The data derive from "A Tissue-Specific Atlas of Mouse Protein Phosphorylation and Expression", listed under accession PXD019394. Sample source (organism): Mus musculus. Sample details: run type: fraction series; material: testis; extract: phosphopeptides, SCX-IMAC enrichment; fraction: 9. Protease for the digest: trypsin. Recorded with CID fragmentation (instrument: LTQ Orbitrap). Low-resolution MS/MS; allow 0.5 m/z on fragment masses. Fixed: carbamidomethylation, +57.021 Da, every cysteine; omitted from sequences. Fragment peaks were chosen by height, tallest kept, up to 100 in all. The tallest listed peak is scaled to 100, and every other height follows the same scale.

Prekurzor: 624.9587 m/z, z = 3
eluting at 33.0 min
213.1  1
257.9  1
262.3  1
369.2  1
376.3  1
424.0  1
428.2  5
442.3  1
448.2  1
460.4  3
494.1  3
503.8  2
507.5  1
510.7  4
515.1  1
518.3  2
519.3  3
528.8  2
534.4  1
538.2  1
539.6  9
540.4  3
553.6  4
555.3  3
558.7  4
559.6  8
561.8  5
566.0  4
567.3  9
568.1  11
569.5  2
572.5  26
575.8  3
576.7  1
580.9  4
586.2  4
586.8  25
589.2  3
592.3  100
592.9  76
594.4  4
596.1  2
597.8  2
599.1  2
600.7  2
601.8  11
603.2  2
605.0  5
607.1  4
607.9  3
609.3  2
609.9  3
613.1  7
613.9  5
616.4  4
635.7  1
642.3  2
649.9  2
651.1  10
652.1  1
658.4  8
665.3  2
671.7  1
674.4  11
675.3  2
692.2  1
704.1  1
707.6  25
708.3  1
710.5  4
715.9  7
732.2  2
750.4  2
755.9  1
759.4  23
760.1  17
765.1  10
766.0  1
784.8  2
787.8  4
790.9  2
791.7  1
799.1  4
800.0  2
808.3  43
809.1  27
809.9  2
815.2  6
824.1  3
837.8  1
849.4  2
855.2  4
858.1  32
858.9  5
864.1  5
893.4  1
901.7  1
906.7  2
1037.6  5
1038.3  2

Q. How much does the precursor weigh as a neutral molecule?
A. Subtract 1.00728 from the m/z and multiply the result by 3: 1871.854 Da.

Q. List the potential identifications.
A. {"ASVSDLS[Phospho]PRERS[Phospho]PALK": "99%"}

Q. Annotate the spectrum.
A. y4 (428.2); b5 (460.4); y9-H3PO4^2+ (518.3); y13^3+ (539.6); b6-H2O (555.3); b10^2+ (561.8); y9^2+ (567.3); y14^3+ (572.5); precursor-H3PO4^3+ (592.3); y10-H3PO4^2+ (601.8); y10^2+ (651.1); y11-H3PO4^2+ (658.4); b12-H3PO4^2+ (674.4); y11^2+ (707.6); y12-H3PO4^2+ (715.9); y13-H3PO4^2+ (759.4); y12^2+ (765.1); y13^2+ (808.3); b15-H3PO4^2+ (815.2); y14^2+ (858.1)

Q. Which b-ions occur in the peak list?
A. b5 and b10.

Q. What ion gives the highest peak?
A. Peak at m/z 592.3, assigned precursor-H3PO4^3+: the whole peptide after loss of phosphoric acid.

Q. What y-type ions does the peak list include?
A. y4, y9, y10, y11, y12, y13 and y14.

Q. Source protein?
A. Thyroid hormone receptor-associated protein 3 (Thrap3, Q569Z6), residues 237 to 252.